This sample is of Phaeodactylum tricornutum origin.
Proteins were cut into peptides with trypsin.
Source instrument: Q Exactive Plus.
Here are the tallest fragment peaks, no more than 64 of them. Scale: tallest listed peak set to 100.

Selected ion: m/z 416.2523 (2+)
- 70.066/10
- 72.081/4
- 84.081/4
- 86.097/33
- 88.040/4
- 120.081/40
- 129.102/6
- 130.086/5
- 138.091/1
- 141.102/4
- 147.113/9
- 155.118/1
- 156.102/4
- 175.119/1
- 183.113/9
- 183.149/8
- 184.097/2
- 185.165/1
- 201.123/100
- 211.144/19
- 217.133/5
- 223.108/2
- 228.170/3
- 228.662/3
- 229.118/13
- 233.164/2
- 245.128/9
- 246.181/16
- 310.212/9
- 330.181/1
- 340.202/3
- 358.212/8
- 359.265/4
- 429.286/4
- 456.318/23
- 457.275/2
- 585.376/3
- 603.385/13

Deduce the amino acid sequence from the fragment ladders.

Precursor record: m/z 416.2523 | charge 2+ | neutral mass 830.490 Da.

We read the y series from the C-terminus, starting from water plus a proton (19.018):
y1 147.113: +128.095 = K
y2 246.181: +99.068 = V
y3 359.265: +113.084 = L/I
y4 456.318: +97.053 = P
y5 603.385: +147.067 = F
MH+ exceeds the last y ion by 228.11, corresponding to possibly D + L/I, or E + V, or M + P

So far the sequence reads (228.11 Da)FPLVK, with masses in place of the unread parts. I and L are not distinguished.

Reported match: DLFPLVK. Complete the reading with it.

228.11: DL, 228.111 by calculation
Total: 830.490 Da calculated, 830.490 Da from the precursor.

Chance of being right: 99%
Labelled peaks:
70.066 imm P
72.081 imm V
84.081 imm K-17
86.097 imm L/I
88.040 a1
120.081 imm F
129.102 y1-18
130.086 y1-17
147.113 y1
183.149 internal-PL-28
201.123 a2
211.144 internal-PL
217.133 internal-FP-28
228.170 y2-18
228.662 y4^2
229.118 b2
245.128 internal-FP
246.181 y2
310.212 internal-PLV
358.212 internal-LFP
359.265 y3
456.318 y4
603.385 y5